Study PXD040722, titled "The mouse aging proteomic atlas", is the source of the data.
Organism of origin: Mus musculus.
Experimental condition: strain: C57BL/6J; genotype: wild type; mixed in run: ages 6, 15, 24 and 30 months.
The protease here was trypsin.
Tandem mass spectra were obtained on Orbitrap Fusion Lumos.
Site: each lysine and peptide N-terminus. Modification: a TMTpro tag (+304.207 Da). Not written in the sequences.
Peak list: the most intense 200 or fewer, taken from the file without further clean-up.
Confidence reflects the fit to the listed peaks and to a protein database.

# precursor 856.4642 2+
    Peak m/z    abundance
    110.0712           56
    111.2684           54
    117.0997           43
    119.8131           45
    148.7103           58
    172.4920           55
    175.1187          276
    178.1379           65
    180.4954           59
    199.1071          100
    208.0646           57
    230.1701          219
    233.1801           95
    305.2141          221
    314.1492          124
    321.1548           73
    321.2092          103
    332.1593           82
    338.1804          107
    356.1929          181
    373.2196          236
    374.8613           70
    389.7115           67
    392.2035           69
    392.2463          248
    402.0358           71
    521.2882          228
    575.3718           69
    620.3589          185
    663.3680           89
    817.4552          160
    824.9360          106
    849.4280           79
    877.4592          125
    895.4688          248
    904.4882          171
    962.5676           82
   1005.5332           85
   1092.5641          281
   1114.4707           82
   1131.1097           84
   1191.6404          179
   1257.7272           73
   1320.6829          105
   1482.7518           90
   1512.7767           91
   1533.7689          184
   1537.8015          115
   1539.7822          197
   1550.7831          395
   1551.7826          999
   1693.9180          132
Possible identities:
1. SEVSTSPFSIPTR - confident
Chemical formula: C69[13C]7H123N17[15N]2O25; Error: +1.5 ppm; Share of listed intensity explained: 44%; Cleavages seen: 8 of 12; Protein match: PH-interacting protein (Phip, Q8VDD9); Residues the ladder does not order: P7-I10, P11-T12
Assignments: 1092.56 y10, 175.12 y1, 895.47 b6, 392.25 b1, 373.22 y3, 521.29 b2, 305.21 intact tag, 620.36 b3, 356.19 y3-NH3, 1191.64 y11, 904.49 y8, 817.46 y7, 877.46 b6-H2O, 314.15 int. SPF-H2O, 1537.80 b12, 1320.68 y12, 1005.53 y9, 332.16 int. SPF